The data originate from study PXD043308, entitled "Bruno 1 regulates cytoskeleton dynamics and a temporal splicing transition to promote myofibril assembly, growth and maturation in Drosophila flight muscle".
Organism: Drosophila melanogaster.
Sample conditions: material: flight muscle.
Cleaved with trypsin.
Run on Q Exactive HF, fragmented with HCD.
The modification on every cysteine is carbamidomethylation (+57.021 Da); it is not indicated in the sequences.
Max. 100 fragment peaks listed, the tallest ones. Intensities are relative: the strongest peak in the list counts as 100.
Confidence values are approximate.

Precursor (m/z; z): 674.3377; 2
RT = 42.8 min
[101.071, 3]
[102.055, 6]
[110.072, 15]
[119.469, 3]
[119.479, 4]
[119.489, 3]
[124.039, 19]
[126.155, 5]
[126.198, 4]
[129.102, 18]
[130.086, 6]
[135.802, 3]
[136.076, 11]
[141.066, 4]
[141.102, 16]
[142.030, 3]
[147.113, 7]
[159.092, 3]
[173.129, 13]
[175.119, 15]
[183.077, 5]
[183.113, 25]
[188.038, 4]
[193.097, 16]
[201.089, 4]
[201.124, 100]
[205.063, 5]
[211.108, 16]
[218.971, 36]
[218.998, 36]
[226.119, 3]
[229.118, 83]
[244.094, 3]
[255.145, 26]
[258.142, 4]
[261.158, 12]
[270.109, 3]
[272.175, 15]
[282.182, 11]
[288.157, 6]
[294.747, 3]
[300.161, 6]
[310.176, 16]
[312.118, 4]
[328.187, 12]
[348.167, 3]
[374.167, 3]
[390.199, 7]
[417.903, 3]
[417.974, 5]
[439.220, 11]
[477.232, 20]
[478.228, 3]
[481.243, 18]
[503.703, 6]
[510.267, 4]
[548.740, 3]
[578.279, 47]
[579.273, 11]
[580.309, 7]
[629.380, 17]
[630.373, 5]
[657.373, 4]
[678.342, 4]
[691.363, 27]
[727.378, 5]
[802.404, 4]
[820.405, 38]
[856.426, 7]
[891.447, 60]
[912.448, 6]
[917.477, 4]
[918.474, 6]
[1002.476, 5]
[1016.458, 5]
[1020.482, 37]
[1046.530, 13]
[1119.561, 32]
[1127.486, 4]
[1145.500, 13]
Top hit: EVVEAEITSNEK
Match probability: 99%
PTMs: none
Precursor error: +3.2 ppm
Protein match: Entomoglyceroporin 4, isoform F (Eglp4, A0A0B4KFZ1)
Residues: 276-287
Species: Drosophila melanogaster
Measured neutral mass: 1346.661 Da
Order not shown by the fragments: E1-V2, N10-E11
Matched peaks:
102.055	a1+
129.102	y1-H2O+
130.086	y1-NH3+
147.113	y1+
183.077	internal EA-H2O
201.089	internal EA
201.124	a2+
211.108	b2-H2O+
229.118	b2+
244.094	internal NE
258.142	y2-H2O+
310.176	b3-H2O+
328.187	b3+
390.199	y3+
439.220	b4-H2O+
477.232	y4+
578.279	y5+
691.363	y6+
820.405	y7+
891.447	y8+
1002.476	y9-H2O+
1020.482	y9+
1119.561	y10+
Probable co-eluting peptide: GM(+15.99)ECEFVGYNK (2+, m/z 675.28): b2+ 205.063, y2+ 261.158, y4+ 481.243, y5+ 580.309, y6+ 727.378, y7+ 856.426, y8+ 1016.458, y9+ 1145.500